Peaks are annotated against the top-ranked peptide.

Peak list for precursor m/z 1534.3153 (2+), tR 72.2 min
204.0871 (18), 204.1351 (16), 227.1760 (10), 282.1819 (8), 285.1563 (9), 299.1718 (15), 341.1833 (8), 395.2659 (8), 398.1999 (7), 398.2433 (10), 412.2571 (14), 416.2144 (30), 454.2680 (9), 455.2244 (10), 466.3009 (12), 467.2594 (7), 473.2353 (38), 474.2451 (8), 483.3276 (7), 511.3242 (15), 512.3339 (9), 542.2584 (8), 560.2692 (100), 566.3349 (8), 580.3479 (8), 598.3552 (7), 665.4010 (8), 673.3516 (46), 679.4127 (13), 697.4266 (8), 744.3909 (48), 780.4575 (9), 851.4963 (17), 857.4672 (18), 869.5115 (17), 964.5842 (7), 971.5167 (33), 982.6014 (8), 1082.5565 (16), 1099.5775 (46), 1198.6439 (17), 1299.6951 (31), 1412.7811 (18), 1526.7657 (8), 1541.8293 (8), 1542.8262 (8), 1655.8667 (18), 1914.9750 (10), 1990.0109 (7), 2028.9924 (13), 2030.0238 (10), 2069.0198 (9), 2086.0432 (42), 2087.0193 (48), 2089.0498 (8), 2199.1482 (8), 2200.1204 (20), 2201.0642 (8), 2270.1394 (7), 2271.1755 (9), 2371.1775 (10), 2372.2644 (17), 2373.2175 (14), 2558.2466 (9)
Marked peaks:
204.1351,y2+
416.2144,y4+
473.2353,y5+
560.2692,y6+
673.3516,y7+
744.3909,y8+
857.4672,y9+
971.5167,y10+
1099.5775,y11+
1198.6439,y12+
1299.6951,y13+
1541.8293,y15+
1914.9750,y18+
2028.9924,y19+
2086.0432,y20+
2199.1482,y21+
2270.1394,y22+
2371.1775,y23+
227.1760,b2+
412.2571,b4+
511.3242,b5+
598.3552,b6+
697.4266,b7+
869.5115,b9+
982.6014,b10+
1412.7811,b14+
1655.8667,b16+
542.2584,y6-H2O+
1082.5565,y11-NH3+
2069.0198,y20-NH3+
580.3479,b6-H2O+
679.4127,b7-H2O+
780.4575,b8-H2O+
851.4963,b9-H2O+
964.5842,b10-H2O+
483.3276,a5+
285.1563,GQV internal
299.1718,LGQ internal
398.2433,LGQV internal
1542.8262,y15+ 13C
Top hit: LLGQVSVTAIGNC[+57.0215]VNELTVQNLAISGPN[+0.9840]GK [confident]
Calculated mass: 3066.6019 Da | Precursor mass error: +4.6 ppm | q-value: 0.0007 | Source protein: Apolipophorin isoform X1 (LOC113521068, A0A6J1X726) | Measured neutral mass: 3066.616 Da | Order not fixed by the main ion series: G3-Q4, C13-V14, P27-N28, G29-K30

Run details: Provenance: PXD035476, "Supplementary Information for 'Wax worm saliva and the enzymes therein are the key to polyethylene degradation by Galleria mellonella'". Sampled organism(s): Galleria mellonella. Sample conditions: material: saliva; time: larva; medium: beeswax. Digestion of the proteins employed trypsin. Acquisition instrument: Q Exactive HF.